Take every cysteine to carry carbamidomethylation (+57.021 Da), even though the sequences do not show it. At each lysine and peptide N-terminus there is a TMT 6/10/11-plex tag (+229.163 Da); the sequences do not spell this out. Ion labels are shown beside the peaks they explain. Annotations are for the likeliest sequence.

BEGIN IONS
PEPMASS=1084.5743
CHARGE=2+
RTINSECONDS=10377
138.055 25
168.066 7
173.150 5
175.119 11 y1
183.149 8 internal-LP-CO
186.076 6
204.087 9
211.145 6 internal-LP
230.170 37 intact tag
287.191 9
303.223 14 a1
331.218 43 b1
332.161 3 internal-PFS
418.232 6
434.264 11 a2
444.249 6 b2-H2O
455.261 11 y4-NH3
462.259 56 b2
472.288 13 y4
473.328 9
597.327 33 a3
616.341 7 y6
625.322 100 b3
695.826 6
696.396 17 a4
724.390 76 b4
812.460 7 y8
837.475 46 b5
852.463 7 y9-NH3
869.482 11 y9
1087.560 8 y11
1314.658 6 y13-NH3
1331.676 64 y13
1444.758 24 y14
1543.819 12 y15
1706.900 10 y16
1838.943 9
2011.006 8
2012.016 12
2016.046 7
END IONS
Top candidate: TMYVLPFSMGPVGSPLSR, firm
Calculated mass: 2167.1373 Da | Share of listed intensity explained: 85% | Bond coverage: 11 of 17 | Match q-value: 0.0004

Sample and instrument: Sample: Homo sapiens. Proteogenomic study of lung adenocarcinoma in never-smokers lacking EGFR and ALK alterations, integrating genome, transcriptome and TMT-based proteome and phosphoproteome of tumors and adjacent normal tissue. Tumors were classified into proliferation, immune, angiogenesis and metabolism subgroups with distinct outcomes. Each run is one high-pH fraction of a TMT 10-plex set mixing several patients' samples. Sample conditions: material: lung tissue; clinical group: never-smoker lung adenocarcinoma without EGFR or ALK alteration; extract: tryptic peptides, high-pH reversed-phase fraction, global proteome; fraction: 5. The protein sample was treated with trypsin for digestion. Which instrument and fragmentation? Q Exactive and HCD.